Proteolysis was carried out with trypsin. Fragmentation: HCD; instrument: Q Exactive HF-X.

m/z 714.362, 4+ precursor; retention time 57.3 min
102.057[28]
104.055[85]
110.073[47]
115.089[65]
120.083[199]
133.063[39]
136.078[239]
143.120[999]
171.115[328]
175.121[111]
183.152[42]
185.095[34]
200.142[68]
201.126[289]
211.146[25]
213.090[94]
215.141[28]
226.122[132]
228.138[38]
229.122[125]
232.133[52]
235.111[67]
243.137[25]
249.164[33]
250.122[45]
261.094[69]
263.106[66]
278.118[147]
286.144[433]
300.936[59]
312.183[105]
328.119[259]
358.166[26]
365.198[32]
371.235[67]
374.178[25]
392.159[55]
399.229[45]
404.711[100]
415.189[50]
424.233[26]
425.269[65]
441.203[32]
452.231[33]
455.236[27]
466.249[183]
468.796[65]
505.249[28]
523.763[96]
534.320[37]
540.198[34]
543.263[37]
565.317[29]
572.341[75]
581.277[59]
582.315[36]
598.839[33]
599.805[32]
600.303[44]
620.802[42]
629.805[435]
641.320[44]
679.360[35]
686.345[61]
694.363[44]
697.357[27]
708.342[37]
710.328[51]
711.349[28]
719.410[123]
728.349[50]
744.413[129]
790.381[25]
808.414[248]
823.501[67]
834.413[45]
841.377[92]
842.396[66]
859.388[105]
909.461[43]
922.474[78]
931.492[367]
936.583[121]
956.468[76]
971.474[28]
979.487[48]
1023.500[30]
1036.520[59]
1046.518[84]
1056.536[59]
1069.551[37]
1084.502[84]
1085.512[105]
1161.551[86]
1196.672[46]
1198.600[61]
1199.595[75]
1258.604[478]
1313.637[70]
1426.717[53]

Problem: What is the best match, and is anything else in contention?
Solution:
1. GIDIEGASHVINYNLPDDPDFFIHR [99%]

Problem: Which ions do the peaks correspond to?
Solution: 175.12 [y(1)], 312.18 [y(2)], 425.27 [y(3)], 572.34 [y(4)], 719.41 [y(5)], 931.49 [y(7)], 466.25 [y(7)^2], 1046.52 [y(8)], 523.76 [y(8)^2], 1161.55 [y(9)], 581.28 [y(9)^2], 1258.60 [y(10)], 629.81 [y(10)^2], 686.35 [y(11)^2], 1056.54 [y(17)^2], 171.12 [b(2)], 286.14 [b(3)], 399.23 [b(4)], 620.80 [y(10)-H2O^2], 143.12 [a(2)], 371.24 [a(4)], 183.15 [internal LP-CO], 185.10 [internal PD-CO], 200.14 [internal IN-CO], 201.13 [internal ID-CO], 211.15 [internal LP], 213.09 [internal PD], 215.14 [internal IE-CO], 228.14 [internal IN], 229.12 [internal ID], 235.11 [internal DF-CO], 243.14 [internal IE], 250.12 [internal NY-CO], 263.11 [internal DF], 278.12 [internal NY], 328.12 [internal PDD], 358.17 [internal DIE], 392.16 [internal NYN], 415.19 [internal DIEG], 441.20 [internal LPDD], 505.25 [internal INYN], 540.20 [internal PDDPD], 102.06 [E immonium], 110.07 [H immonium], 120.08 [F immonium], 136.08 [Y immonium]

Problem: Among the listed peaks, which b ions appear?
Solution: b2, b3 and b4.